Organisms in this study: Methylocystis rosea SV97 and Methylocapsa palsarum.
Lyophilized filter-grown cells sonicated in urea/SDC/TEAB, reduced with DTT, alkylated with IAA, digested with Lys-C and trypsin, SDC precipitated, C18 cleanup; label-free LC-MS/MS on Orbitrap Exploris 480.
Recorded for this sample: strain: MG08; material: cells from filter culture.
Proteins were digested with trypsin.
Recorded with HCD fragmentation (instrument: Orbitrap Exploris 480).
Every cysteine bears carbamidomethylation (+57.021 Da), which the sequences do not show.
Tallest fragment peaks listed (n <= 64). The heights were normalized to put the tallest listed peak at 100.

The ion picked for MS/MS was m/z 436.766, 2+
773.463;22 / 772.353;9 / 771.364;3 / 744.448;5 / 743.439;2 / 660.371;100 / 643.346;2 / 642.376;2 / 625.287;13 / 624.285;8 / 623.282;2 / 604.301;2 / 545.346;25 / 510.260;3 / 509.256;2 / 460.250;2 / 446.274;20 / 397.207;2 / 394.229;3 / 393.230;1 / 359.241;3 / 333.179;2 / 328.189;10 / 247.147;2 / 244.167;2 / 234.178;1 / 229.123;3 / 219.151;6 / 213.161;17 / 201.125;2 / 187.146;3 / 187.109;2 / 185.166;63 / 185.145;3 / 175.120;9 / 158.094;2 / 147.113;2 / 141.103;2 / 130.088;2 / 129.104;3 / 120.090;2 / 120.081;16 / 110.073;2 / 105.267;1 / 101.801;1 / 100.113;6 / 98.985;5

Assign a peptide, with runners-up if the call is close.
VLDVSIAR 0.99

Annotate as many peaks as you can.
* 175.12 = y1
* 359.24 = y3
* 446.27 = y4
* 545.35 = y5
* 660.37 = y6
* 773.46 = y7
* 213.16 = b2
* 328.19 = b3
* 158.09 = y1-NH3
* 643.35 = y6-NH3
* 185.17 = a2
* 187.11 = internal-VS
* 201.13 = internal-SI

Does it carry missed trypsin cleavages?
Zero missed sites.

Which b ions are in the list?
b2 and b3.